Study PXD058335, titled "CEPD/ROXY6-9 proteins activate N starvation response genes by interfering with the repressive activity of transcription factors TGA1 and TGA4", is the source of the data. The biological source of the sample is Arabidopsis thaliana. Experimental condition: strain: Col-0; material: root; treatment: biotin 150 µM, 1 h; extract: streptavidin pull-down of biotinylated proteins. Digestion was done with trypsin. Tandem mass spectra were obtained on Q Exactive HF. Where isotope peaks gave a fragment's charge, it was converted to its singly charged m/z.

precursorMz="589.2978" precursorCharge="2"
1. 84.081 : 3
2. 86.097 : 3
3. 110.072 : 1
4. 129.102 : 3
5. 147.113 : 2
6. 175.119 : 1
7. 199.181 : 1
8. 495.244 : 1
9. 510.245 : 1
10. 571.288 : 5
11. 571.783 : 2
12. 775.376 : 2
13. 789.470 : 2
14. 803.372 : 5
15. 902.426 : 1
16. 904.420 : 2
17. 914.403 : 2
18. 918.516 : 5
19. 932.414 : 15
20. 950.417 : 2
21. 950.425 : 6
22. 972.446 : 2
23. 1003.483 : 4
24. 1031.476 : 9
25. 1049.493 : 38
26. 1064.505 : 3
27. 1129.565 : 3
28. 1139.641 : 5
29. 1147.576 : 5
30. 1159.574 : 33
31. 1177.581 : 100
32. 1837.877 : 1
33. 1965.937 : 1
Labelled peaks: 1177.581: p, 932.414: b9, 1031.476: b10, 1003.483: a10, 1064.505: y10, 84.081: imm K-NH3, 86.097: imm L/I, 129.102: y1-H2O, 904.420: a9, 914.403: b9-H2O, 147.113: y1, 902.426: y8-H2O, 495.244: y9-H2O(2+), 110.072: imm H
Assignment: IGSSVIAHEVK, carrying a calcium ion in place of two protons (+37.947 Da) at an undetermined site
Probability: 0.40
Observed mass: 1176.581 Da